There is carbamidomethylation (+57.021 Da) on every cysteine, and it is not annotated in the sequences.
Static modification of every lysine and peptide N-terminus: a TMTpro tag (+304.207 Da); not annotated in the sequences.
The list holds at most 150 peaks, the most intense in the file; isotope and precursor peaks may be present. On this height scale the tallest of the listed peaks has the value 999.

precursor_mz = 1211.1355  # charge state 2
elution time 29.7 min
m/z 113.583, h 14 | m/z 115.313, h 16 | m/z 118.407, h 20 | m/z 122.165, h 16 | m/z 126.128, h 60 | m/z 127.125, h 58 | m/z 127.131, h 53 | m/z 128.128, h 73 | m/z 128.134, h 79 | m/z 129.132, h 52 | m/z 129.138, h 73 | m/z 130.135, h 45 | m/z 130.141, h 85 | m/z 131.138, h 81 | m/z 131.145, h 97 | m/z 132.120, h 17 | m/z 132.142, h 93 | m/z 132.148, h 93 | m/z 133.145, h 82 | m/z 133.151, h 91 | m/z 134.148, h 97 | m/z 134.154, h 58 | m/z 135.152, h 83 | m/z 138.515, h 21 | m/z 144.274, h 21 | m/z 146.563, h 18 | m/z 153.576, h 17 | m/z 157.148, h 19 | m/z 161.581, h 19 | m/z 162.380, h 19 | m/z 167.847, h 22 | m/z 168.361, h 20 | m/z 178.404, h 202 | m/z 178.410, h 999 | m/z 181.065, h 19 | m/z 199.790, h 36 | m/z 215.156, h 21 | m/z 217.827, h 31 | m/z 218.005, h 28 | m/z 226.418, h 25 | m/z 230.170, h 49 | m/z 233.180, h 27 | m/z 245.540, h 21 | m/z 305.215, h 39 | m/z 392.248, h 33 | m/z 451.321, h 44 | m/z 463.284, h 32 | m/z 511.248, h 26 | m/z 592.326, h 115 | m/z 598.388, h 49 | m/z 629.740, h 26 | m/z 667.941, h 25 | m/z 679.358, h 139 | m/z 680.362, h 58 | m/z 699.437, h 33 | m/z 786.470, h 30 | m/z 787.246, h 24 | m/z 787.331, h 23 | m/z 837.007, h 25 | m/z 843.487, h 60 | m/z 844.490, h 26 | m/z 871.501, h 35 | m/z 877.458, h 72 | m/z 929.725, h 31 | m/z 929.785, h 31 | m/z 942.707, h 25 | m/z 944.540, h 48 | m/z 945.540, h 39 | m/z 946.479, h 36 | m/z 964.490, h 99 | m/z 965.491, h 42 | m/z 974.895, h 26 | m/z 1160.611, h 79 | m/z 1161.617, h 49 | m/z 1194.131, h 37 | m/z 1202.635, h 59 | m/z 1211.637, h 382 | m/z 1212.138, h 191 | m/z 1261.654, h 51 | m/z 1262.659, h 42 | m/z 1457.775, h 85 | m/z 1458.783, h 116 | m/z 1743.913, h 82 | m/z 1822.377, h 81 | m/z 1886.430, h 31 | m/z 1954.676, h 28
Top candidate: SAESPTSPVTSETGSTFK, probability 0.99
PTMs: only the fixed ones
Intensity explained: 49%
Cleavages seen: 14 of 17
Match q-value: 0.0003
From protein: A-kinase anchor protein 12 (AKAP12, Q02952)
Location: 280-297
Taxon: Homo sapiens
Precursor neutral mass: 2420.256 Da
Ion assignments: 679.358 = b4; 1458.783 = y11 isotope; 592.326 = b3; 964.490 = b7; 134.148 = reporter; 131.145 = reporter; 132.142 = reporter; 132.148 = reporter; 133.151 = reporter; 1457.775 = y11; 130.141 = reporter; 135.152 = reporter; 133.145 = reporter; 131.138 = reporter; 128.134 = reporter; 1160.611 = b9; 128.128 = reporter; 129.138 = reporter; 877.458 = b6; 126.128 = reporter; 843.487 = y5; 680.362 = b4 isotope; 134.154 = reporter; 127.125 = reporter; 127.131 = reporter; 129.132 = reporter; 1261.654 = b10; 1161.617 = b9 isotope; 598.388 = y2; 944.540 = y6; 130.135 = reporter; 451.321 = y1; 965.491 = b7 isotope; 1262.659 = b10 isotope; 305.215 = whole tag; 945.540 = y6 isotope; 946.479 = b7-H2O; 699.437 = y3; 392.248 = b1; 463.284 = b2; 786.470 = y4; 844.490 = y5 isotope

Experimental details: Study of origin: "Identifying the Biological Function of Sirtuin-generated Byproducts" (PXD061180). This one is from Homo sapiens. The sample: strain: HCT116; material: cell lysate; extract: soluble fraction after 48-58 °C heat gradient; multiplexed treatments: water control, O-acetyl-ADP-ribose, ADP-ribose, nicotinamide, NAD, AMP (1 mM each). Cleavage enzyme: trypsin. Data were collected with HCD fragmentation on Orbitrap Fusion Lumos.